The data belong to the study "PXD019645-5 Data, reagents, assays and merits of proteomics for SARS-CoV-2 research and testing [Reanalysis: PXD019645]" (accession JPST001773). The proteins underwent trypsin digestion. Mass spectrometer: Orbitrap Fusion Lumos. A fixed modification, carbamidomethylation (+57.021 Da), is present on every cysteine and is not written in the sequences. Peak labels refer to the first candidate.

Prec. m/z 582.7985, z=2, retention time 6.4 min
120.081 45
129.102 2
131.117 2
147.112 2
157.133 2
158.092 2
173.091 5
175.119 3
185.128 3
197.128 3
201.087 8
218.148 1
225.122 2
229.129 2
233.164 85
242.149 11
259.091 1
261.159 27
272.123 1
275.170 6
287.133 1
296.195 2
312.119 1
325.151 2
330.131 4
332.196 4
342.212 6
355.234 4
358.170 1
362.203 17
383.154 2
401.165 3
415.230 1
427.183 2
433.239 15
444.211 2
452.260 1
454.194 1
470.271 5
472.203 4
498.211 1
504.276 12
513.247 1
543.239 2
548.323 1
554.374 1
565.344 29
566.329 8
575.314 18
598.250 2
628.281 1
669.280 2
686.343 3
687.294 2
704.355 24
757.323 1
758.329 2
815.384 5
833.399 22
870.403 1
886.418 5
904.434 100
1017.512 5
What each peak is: y1 +K at 147.112 | y2 +A at 218.148 | y3 +G at 275.170 | y4 +S at 362.203 | y5 +A at 433.239 | y6 +A at 504.276 | y7 +A at 575.314 | y8 +E at 704.355 | y9 +E at 833.399 | y10 +A at 904.434 | y11 +I at 1017.512 | b2 +FI at 261.159 | b3 +A at 332.196 | y1-H2O at 129.102 | y5-H2O at 415.230 | y8-H2O at 686.343 | y9-H2O at 815.384 | y10-H2O at 886.418 | y10-NH3++ at 444.211 | a2 at 233.164 | int IA-CO at 157.133 | int AE-CO at 173.091 | int IA at 185.128 | int AE at 201.087 | int EE at 259.091 | int EAA at 272.123 | int AASG at 287.133 | int AEE-H2O at 312.119 | int AEE at 330.131 | int AEEA at 401.165 | immonium F at 120.081
Top candidate: FIAEEAAASGAK
Match confidence: 0.99
Lower-ranked matches: none
Modified residues: none
Cleavages seen: 11 of 11
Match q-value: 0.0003
Neutral mass: 1163.582 Da